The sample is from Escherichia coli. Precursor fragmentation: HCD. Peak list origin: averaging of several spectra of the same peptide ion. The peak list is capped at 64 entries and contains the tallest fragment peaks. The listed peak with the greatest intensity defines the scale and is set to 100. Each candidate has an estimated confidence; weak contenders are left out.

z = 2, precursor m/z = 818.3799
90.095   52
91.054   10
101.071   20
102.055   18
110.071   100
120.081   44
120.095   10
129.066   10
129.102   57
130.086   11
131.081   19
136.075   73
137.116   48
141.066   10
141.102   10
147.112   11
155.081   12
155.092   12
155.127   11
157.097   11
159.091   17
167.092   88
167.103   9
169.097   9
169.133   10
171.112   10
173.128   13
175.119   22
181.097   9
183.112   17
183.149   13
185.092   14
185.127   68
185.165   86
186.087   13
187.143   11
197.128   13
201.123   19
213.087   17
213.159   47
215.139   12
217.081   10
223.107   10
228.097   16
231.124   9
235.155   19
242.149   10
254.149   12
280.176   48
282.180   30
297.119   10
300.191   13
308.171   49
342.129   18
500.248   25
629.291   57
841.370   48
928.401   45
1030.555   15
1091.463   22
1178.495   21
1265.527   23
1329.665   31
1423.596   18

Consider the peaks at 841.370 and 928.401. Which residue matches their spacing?
Gap: 87.031 | Match: serine (S) | Residue mass: 87.032

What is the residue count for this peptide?
14 amino acid residues.

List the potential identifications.
  VLSASSYSPDEWER[+10.0083] [99%]

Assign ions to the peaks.
185.13: y1
500.25: y3
629.29: y4
841.37: y6
928.40: y7
1091.46: y8
1178.50: y9
1265.53: y10
1423.60: y12
213.16: b2
300.19: b3
282.18: b3-H2O
185.17: a2
342.13: internal PDE
102.06: immonium E
136.08: immonium Y
159.09: immonium W

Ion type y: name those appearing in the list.
y1, y3, y4, y6, y7, y8, y9, y10 and y12.

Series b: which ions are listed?
b2 and b3.

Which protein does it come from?
Signal transduction protein PmrD (pmrD, P37590), residues 66 to 79.

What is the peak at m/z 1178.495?
The annotation at m/z 1178.495 is y9, which stands for the last 9 residues (SYSPDEWER), charge 1+.